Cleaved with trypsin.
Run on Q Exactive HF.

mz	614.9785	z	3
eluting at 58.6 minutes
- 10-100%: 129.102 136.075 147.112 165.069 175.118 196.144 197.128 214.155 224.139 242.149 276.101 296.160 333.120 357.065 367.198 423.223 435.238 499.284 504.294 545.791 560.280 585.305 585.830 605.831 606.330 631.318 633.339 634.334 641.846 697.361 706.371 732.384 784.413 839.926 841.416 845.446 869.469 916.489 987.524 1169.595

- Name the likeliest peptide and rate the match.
  #1 M[Oxidation]QGVEIGDKHVEVMVR, 99%

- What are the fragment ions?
  y(1) 175.118 | b(2) 276.101 | b(3) 333.120 | y(7)++ 435.238 | y(8)++ 499.284 | y(4) 504.294 | y(10)++ 585.305 | y(5) 633.339 | y(11)++ 641.846 | y(12)-H2O++ 697.361 | y(12)++ 706.371 | y(14)++ 784.413 | y(15)-NH3++ 839.926 | y(7) 869.469 | y(10) 1169.595

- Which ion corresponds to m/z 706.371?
  Identity of m/z 706.371: y(12)++ - the last 12 residues (EIGDKHVEVMVR), charge 2+.

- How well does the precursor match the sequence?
  With a calculated m/z of 614.9782, the error comes to +0.5 ppm.

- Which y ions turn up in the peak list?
  y1, y4, y5, y7, y8, y10, y11, y12 and y14.